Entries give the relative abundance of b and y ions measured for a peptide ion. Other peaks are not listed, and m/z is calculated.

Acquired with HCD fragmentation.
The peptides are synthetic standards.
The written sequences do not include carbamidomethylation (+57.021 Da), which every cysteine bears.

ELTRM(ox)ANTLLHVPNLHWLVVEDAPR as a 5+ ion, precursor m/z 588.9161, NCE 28
ion 175.119: 24 y1
ion 243.134: 20 b2
ion 272.172: 60 y2
ion 343.209: 45 y3
ion 343.677: 10 y6²⁺
ion 458.236: 100 y4
ion 580.311: 33 b10²⁺
ion 587.278: 94 y5
ion 681.691: 19 b17³⁺
ion 686.347: 42 y6
ion 698.374: 21 b12²⁺
ion 719.386: 49 b18³⁺
ion 752.409: 66 b19³⁺
ion 773.412: 38 y13²⁺
ion 785.415: 29 y7
ion 860.464: 32 b15²⁺

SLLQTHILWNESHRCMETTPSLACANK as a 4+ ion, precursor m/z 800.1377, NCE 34
ion 147.113: 12 y1
ion 201.123: 60 b2
ion 261.156: 25 y2
ion 314.207: 13 b3
ion 332.193: 16 y3
ion 430.718: 58 y8²⁺
ion 442.266: 4 b4
ion 492.223: 33 y4
ion 543.314: 5 b5
ion 563.261: 46 y5
ion 676.345: 29 y6
ion 680.373: 18 b6
ion 712.675: 6 b17³⁺
ion 746.358: 9 b18³⁺
ion 763.377: 52 y7
ion 780.402: 3 b13²⁺
ion 793.457: 17 b7
ion 819.873: 3 y14²⁺
ion 860.429: 100 y8
ion 885.746: 5 y22³⁺
ion 888.403: 4 y15²⁺
ion 906.541: 13 b8
ion 931.919: 8 y16²⁺
ion 961.477: 11 y9
ion 996.440: 9 y17²⁺
ion 999.809: 5 y25³⁺
ion 1053.462: 6 y18²⁺
ion 1062.525: 5 y10
ion 1068.509: 10 b17²⁺
ion 1119.033: 7 b18²⁺
ion 1146.501: 8 y19²⁺
ion 1169.557: 4 b19²⁺
ion 1203.043: 7 y20²⁺
ion 1259.585: 5 y21²⁺

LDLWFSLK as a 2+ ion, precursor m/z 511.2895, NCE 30
ion 147.113: 19 y1
ion 229.118: 76 b2
ion 342.202: 14 b3
ion 347.229: 24 y3
ion 397.234: 15 y6²⁺
ion 494.297: 65 y4
ion 680.377: 69 y5
ion 793.461: 100 y6
ion 908.488: 82 y7

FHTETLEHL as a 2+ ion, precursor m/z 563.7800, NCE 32
ion 132.102: 1 y1
ion 269.161: 59 y2
ion 285.135: 100 b2
ion 386.182: 9 b3
ion 398.203: 12 y3
ion 490.246: 24 y8²⁺
ion 498.233: 8 b8²⁺
ion 511.287: 4 y4
ion 515.225: 2 b4
ion 612.335: 8 y5
ion 616.273: 3 b5
ion 729.357: 8 b6
ion 741.378: 9 y6
ion 842.425: 36 y7
ion 858.399: 10 b7
ion 979.484: 1 y8
ion 995.458: 1 b8

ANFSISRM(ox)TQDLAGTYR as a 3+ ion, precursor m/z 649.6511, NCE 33
ion 175.119: 42 y1
ion 186.087: 100 b2
ion 333.156: 15 b3
ion 338.182: 6 y2
ion 420.188: 8 b4
ion 439.230: 7 y3
ion 496.251: 56 y4
ion 512.748: 4 b9²⁺
ion 512.757: 4 y9²⁺
ion 567.289: 89 y5
ion 664.325: 10 y11²⁺
ion 680.373: 67 y6
ion 707.841: 58 y12²⁺
ion 764.383: 41 y13²⁺
ion 776.405: 77 b7
ion 795.400: 46 y7
ion 807.899: 74 y14²⁺
ion 881.433: 63 y15²⁺
ion 886.917: 5 b16²⁺
ion 923.458: 20 y8
ion 938.455: 5 y16²⁺
ion 1024.488: 12 b9
ion 1024.506: 12 y9
ion 1171.541: 4 y10
ion 1267.574: 8 b11

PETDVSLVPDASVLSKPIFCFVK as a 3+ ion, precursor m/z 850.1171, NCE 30
ion 147.113: 19 y1
ion 197.128: 9 y3²⁺
ion 227.103: 67 b2
ion 246.181: 11 y2
ion 328.150: 23 b3
ion 443.177: 54 b4
ion 542.246: 36 b5
ion 553.280: 11 y4
ion 563.310: 12 y9²⁺
ion 619.852: 7 y10²⁺
ion 629.278: 9 b6
ion 700.349: 9 y5
ion 712.902: 24 y12²⁺
ion 742.362: 22 b7
ion 748.421: 12 y13²⁺
ion 813.433: 9 y6
ion 841.430: 36 b8
ion 854.461: 100 y15²⁺
ion 903.995: 28 y16²⁺
ion 910.486: 57 y7
ion 960.537: 14 y17²⁺
ion 1004.053: 28 y18²⁺
ion 1125.613: 38 y9
ion 1238.697: 17 y10

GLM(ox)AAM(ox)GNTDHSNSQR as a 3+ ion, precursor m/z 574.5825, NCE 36
ion 171.113: 43 b2
ion 175.119: 21 y1
ion 303.178: 7 y2
ion 318.148: 32 b3
ion 364.675: 32 y6²⁺
ion 389.185: 6 b4
ion 390.210: 15 y3
ion 422.189: 5 y7²⁺
ion 472.713: 10 y8²⁺
ion 504.252: 27 y4
ion 529.734: 14 y9²⁺
ion 558.245: 57 y10²⁺
ion 591.284: 100 y5
ion 631.763: 49 y11²⁺
ion 667.281: 44 y12²⁺
ion 702.800: 34 y13²⁺
ion 728.343: 88 y6
ion 776.317: 8 y14²⁺
ion 843.370: 34 y7
ion 944.418: 31 y8
ion 1058.461: 16 y9
ion 1115.482: 44 y10
ion 1262.518: 2 y11

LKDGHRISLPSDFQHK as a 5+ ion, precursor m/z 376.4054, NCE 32
ion 147.113: 73 y1
ion 236.470: 8 b6³⁺
ion 242.186: 20 b2
ion 276.150: 15 b5²⁺
ion 280.153: 36 y4²⁺
ion 284.172: 93 y2
ion 286.808: 25 y7³⁺
ion 303.175: 20 b8³⁺
ion 337.666: 12 y5²⁺
ion 354.201: 36 b6²⁺
ion 357.213: 21 b3
ion 381.182: 27 y6²⁺
ion 410.743: 15 b7²⁺
ion 412.230: 22 y3
ion 429.709: 48 y7²⁺
ion 454.259: 100 b8²⁺
ion 510.801: 42 b9²⁺
ion 551.294: 41 b5
ion 559.299: 45 y4
ion 674.326: 36 y5
ion 707.395: 9 b6
ion 761.358: 86 y6
ion 858.410: 9 y7
ion 907.511: 13 b8

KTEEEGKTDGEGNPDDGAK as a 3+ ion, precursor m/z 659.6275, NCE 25
ion 147.113: 7 y1
ion 230.150: 8 b2
ion 275.171: 36 y3
ion 390.198: 21 y4
ion 509.738: 27 b9²⁺
ion 588.244: 6 y12²⁺
ion 602.278: 27 y6
ion 602.770: 14 b11²⁺
ion 631.281: 8 b12²⁺
ion 680.802: 15 y14²⁺
ion 688.302: 15 b13²⁺
ion 716.321: 7 y7
ion 773.342: 19 y8
ion 794.342: 26 b15²⁺
ion 802.394: 7 b7
ion 809.845: 13 y16²⁺
ion 851.856: 35 b16²⁺
ion 874.366: 34 y17²⁺
ion 915.885: 16 b18²⁺
ion 924.890: 100 y18²⁺
ion 959.406: 20 y10

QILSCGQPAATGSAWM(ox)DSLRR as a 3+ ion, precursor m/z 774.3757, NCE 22
ion 242.150: 27 b2
ion 355.234: 12 b3
ion 442.266: 6 b4
ion 648.312: 3 y11²⁺
ion 659.318: 2 b6
ion 683.830: 3 y12²⁺
ion 767.875: 100 y14²⁺
ion 787.377: 3 b7
ion 831.904: 13 y15²⁺
ion 860.415: 66 y16²⁺
ion 940.431: 46 y17²⁺
ion 983.947: 79 y18²⁺
ion 1040.489: 92 y19²⁺
ion 1097.031: 3 y20²⁺

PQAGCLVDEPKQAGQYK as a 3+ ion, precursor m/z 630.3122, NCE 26
ion 147.113: 6 y1
ion 226.119: 41 b2
ion 297.156: 11 b3
ion 310.176: 6 y2
ion 354.177: 2 b4
ion 460.253: 22 y8²⁺
ion 495.256: 2 y4
ion 514.208: 3 b5
ion 524.775: 8 y9²⁺
ion 566.293: 4 y5
ion 582.288: 5 y10²⁺
ion 598.292: 5 b11²⁺
ion 627.292: 7 b6
ion 631.822: 7 y11²⁺
ion 688.364: 6 y12²⁺
ion 694.352: 5 y6
ion 726.351: 7 b14²⁺
ion 726.360: 7 b7
ion 768.380: 4 y13²⁺
ion 790.380: 3 b15²⁺
ion 796.891: 25 y14²⁺
ion 832.409: 100 y15²⁺
ion 841.387: 10 b8
ion 871.912: 2 b16²⁺
ion 896.438: 23 y16²⁺
ion 919.500: 8 y8
ion 970.430: 6 b9
ion 1048.542: 3 y9
ion 1163.569: 5 y10